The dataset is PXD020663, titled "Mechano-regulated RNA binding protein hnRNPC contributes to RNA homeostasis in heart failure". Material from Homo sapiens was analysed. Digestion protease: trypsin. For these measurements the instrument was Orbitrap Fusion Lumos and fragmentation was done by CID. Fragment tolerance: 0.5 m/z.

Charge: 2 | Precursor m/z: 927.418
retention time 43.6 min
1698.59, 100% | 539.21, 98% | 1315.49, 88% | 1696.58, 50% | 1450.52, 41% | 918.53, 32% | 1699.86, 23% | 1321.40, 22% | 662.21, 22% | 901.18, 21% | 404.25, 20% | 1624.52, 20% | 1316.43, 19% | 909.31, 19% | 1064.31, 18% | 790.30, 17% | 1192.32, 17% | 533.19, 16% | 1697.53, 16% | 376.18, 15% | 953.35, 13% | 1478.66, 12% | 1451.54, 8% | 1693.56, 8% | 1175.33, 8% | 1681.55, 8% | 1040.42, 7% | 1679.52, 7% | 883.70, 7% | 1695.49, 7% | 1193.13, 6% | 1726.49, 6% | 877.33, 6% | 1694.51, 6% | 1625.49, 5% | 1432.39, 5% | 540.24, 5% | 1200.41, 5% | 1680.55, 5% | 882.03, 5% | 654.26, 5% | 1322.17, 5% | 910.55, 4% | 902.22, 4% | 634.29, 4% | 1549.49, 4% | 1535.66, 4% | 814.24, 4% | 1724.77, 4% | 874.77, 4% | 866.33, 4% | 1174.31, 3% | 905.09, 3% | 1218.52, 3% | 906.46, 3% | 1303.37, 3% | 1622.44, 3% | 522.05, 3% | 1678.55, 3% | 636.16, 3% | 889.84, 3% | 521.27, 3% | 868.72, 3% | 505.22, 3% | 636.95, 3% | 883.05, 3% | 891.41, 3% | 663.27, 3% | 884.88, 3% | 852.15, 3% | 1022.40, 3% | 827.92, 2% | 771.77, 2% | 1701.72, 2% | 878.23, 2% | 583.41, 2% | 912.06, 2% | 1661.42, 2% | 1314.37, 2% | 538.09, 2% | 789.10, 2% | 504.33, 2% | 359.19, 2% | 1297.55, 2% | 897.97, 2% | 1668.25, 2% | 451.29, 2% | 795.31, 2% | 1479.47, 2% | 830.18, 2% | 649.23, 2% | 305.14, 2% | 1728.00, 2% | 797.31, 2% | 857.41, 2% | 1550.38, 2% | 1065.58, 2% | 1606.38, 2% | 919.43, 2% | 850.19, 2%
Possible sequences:
  [TMTpro]-VEEQYSC[Carbamidomethyl]DYGSGR: near certain, 99%
Molecular formula: C71[13C]7H117N19[15N]2O29S; Matched intensity: 60%; Bond coverage: 12 of 12; Protein: Solute carrier family 25 member 3 (SLC25A3, Q00325); Protein positions: 51-63; Termini: one end was not made by the enzyme; Order taken from the database: none
Ions assigned: 376.18 = y4 or a1; 404.25 = b1; 505.22 = a2; 521.27 = y5-18; 522.05 = y5-17; 533.19 = b2; 539.21 = y5; 540.24 = y5 iso1; 634.29 = a3; 636.16 = y6-18; 654.26 = y6; 662.21 = b3; 663.27 = b3 iso1; 790.30 = b4; 814.24 = y7; 901.18 = y8; 902.22 = y8 iso1; 918.53 = parent-18(2+); 953.35 = b5; 1022.40 = b6-18; 1040.42 = b6; 1064.31 = y9; 1174.31 = y10-18; 1175.33 = y10-17; 1192.32 = y10; 1193.13 = y10 iso1; 1200.41 = b7; 1303.37 = y11-18; 1315.49 = b8; 1316.43 = b8 iso1; 1321.40 = y11; 1432.39 = y12-18; 1450.52 = y12; 1451.54 = y12 iso1; 1478.66 = b9; 1479.47 = b9 iso1; 1535.66 = b10; 1622.44 = b11; 1679.52 = b12; 1680.55 = b12 iso1